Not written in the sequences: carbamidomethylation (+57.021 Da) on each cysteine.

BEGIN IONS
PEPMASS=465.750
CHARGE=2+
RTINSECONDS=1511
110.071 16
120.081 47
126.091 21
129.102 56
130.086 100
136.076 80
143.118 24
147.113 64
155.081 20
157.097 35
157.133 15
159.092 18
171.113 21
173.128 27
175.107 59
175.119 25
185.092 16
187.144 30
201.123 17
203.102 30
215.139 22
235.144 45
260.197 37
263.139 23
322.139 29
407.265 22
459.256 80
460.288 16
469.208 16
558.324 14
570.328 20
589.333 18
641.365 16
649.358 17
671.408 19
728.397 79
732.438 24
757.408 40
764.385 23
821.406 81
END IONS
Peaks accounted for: {"y1": 147.113, "y2": 260.197, "y3": 407.265, "y4": 570.328, "y6": 728.397, "b2": 203.102, "y1-18": 129.102, "y1-17": 130.086, "b2-18": 185.092, "a2": 175.107, "internal-TGY": 322.139, "internal-TGYF": 469.208, "imm. F": 120.081, "imm. Y": 136.076}
Rank 1: TTTGYFLK - 45%; or TTSAYFLK - 40%
The evidence is split between these peptides.

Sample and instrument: For digestion, trypsin was used. For these measurements the instrument was Orbitrap Fusion and fragmentation was done by HCD.